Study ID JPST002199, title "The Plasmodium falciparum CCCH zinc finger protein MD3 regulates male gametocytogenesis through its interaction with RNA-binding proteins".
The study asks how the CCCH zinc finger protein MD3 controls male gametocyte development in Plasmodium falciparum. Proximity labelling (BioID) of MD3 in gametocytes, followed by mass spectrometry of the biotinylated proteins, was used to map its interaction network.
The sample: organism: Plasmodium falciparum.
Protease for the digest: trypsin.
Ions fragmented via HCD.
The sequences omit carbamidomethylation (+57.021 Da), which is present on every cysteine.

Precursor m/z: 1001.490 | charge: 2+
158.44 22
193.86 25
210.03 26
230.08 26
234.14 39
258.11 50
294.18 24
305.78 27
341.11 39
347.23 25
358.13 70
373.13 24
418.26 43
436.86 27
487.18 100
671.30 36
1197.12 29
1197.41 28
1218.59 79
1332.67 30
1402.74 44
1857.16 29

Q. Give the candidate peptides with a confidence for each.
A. NDQEIAISNNDQEIAISK
Conf.: 99%

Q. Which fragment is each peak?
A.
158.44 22 unassigned
193.86 25 unassigned
210.03 26 unassigned
230.08 26 b2
234.14 39 y2
258.11 50 int QE
294.18 24 unassigned
305.78 27 unassigned
341.11 39 b3-NH3
347.23 25 y3
358.13 70 b3
373.13 24 int DQE
418.26 43 y4
436.86 27 unassigned
487.18 100 b4
671.30 36 b6
1197.12 29 unassigned
1197.41 28 unassigned
1218.59 79 y11
1332.67 30 unassigned
1402.74 44 unassigned
1857.16 29 unassigned